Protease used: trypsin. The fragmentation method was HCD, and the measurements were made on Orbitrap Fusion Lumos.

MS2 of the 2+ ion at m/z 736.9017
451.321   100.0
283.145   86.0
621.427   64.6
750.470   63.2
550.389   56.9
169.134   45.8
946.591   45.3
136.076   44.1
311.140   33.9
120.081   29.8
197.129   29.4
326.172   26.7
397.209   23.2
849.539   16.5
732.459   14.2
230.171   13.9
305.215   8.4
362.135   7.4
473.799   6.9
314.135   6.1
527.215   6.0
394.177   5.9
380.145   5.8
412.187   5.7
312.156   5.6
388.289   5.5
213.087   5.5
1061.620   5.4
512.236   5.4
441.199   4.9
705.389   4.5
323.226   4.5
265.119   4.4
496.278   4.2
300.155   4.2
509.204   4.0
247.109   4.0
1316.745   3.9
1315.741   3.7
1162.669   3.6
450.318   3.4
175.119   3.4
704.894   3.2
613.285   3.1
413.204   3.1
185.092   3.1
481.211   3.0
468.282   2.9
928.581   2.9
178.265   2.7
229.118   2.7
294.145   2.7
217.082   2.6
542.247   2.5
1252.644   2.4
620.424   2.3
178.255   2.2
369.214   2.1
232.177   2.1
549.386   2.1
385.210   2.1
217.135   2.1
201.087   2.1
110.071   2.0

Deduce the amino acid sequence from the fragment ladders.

The precursor at m/z 736.9017 with charge 2+ has a neutral mass of 1471.789 Da.

y series, read from the C-terminus, starting from water plus a proton (19.018):
y1 451.321: +432.303 = K(+304.21)
y2 550.389: +99.068 = V
y3 621.427: +71.038 = A
y4 750.470: +129.043 = E
y5 849.539: +99.069 = V
y6 946.591: +97.052 = P
y7 1061.620: +115.029 = D
y8 1162.669: +101.049 = T
From the end of the y ladder to the whole peptide (MH+): 310.13 = a gap that may be F + Y (this step gives no order)

The b ions, taken from the N-terminus, build up from a proton (1.007):
b2 311.140: +310.133 = a gap that may be F + Y (this step gives no order)
b3 412.187: +101.047 = T
b4 527.215: +115.028 = D

The steps fix (310.133 Da)TDPVEAVK[+304.2071], where a mass stands for residues that they leave open.

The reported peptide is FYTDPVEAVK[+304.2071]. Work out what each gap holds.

- FY: calculated 310.132, observed 310.133
Whole peptide: calculated 1471.788 Da, measured 1471.789.

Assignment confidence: 99%
Assigned peaks: 120.081 is immonium F; 136.076 is immonium Y; 169.134 is int(PV-CO); 185.092 is int(DP-CO); 197.129 is int(PV); 201.087 is int(EA); 213.087 is int(DP); 217.082 is int(TD); 229.118 is int(VE); 247.109 is int(YT-H2O); 265.119 is int(YT); 283.145 is a2; 300.155 is int(VEA); 305.215 is intact tag; 311.140 is b2; 312.156 is int(DPV); 314.135 is int(TDP); 326.172 is int(PVE); 362.135 is int(YTD-H2O); 380.145 is int(YTD); 394.177 is b3-H2O; 397.209 is int(PVEA); 412.187 is b3; 413.204 is int(TDPV); 441.199 is int(DPVE); 451.321 is y1; 473.799 is y6++; 496.278 is int(PVEAV); 509.204 is b4-H2O; 527.215 is b4; 550.389 is y2; 621.427 is y3; 732.459 is y4-H2O; 750.470 is y4; 849.539 is y5; 928.581 is y6-H2O; 946.591 is y6; 1061.620 is y7; 1162.669 is y8